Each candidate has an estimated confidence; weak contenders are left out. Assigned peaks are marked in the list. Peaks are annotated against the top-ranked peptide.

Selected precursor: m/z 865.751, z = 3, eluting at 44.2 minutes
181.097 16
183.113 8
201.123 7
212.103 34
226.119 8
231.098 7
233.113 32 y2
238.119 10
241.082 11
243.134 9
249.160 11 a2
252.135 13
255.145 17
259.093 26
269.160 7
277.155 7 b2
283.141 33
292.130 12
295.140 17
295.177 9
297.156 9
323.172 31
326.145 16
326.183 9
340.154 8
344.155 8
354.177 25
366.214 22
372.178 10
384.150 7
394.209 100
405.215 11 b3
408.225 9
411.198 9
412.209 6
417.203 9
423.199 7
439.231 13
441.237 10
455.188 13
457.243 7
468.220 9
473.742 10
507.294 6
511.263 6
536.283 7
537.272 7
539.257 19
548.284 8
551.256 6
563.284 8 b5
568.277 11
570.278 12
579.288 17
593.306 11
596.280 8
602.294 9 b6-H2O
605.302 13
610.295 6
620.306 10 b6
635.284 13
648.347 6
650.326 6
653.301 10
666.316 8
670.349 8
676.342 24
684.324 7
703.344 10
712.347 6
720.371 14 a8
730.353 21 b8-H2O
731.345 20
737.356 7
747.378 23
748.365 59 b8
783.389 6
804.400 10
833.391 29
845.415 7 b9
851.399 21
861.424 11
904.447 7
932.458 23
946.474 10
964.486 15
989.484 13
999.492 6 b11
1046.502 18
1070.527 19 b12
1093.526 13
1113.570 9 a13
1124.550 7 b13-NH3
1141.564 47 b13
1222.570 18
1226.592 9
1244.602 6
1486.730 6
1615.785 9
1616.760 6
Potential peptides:
1. LYQSAGGAPPGAAPGGAAGGAGGPTIEEVD (0.90)
Modifications: none; Formula: C111H171N31O41; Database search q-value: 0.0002; Precursor neutral mass: 2594.231 Da; Residues the ladder does not order: L1-Y2, S4-A5, G7-A8, P10-G11, P14-E28, V29-D30

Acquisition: The enzyme used for digestion was trypsin. Fragmentation technique: HCD.